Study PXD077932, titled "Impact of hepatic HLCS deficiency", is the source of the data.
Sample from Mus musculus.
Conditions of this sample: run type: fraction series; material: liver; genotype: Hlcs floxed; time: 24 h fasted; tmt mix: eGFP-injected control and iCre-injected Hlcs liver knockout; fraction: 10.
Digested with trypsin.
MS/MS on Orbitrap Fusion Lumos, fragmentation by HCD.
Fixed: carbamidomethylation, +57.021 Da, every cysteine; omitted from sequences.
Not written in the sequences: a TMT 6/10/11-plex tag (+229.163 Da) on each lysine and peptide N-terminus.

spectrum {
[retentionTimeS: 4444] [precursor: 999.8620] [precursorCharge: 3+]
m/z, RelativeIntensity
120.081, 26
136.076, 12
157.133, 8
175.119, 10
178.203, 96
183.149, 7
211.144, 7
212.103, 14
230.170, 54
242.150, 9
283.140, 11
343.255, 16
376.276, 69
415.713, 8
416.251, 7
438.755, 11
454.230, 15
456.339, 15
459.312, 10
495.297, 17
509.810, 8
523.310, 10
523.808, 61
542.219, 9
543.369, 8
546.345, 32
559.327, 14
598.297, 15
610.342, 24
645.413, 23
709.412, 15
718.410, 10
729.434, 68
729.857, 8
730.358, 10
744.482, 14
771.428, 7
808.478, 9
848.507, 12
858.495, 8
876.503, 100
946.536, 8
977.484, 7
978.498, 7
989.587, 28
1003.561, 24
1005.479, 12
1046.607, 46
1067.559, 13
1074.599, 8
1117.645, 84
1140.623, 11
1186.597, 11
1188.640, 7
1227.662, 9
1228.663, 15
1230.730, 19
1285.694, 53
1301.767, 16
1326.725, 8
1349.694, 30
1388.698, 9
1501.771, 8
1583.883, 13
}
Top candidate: LISGEFIGALAMSEPNAGSDVVSM[Oxidation]K (very high, 99%)
Modifications: oxidation on M24; Chemical formula: C125[13C]8H219N29[15N]2O42S2; Theoretical neutral mass: 2996.5604 Da; Error: +1.2 ppm; Matched intensity: 67%; Bonds covered: 17 of 24; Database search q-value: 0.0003; Protein match: Isovaleryl-CoA dehydrogenase, mitochondrial (Ivd, Q9JHI5); Protein positions: 154-178; Protein's organism: Mus musculus; Precursor neutral mass: 2996.564 Da; Order taken from the database: G4-E5, M12-E14, P15-A17, G18-D20
Interpreted peaks: b6 at 876.503, b9 at 1117.645, y1 at 376.276, b5 at 729.434, tag ion at 230.170, y11-CH4SO at 1285.694, b8 at 1046.607, y3-CH4SO at 546.345, y11 at 1349.694, b7 at 989.587, immonium F at 120.081, y3 at 610.342, y8-CH4SO at 1003.561, y4-CH4SO at 645.413, b10 at 1230.730, b11 at 1301.767, b1 at 343.255, b2 at 456.339, y4 at 709.412, y5-CH4SO at 744.482, PN internal at 212.103, y8 at 1067.559, a6 at 848.507, PNA internal at 283.140, y2 at 523.310, y2-CH4SO at 459.312, IGA internal at 242.150, PNAGSD internal at 542.219, y5 at 808.478, b3 at 543.369, b6-H2O at 858.495, y9-CH4SO at 1074.599, y13-CH4SO at 1501.771, y7-CH4SO at 946.536, y10-CH4SO at 1188.640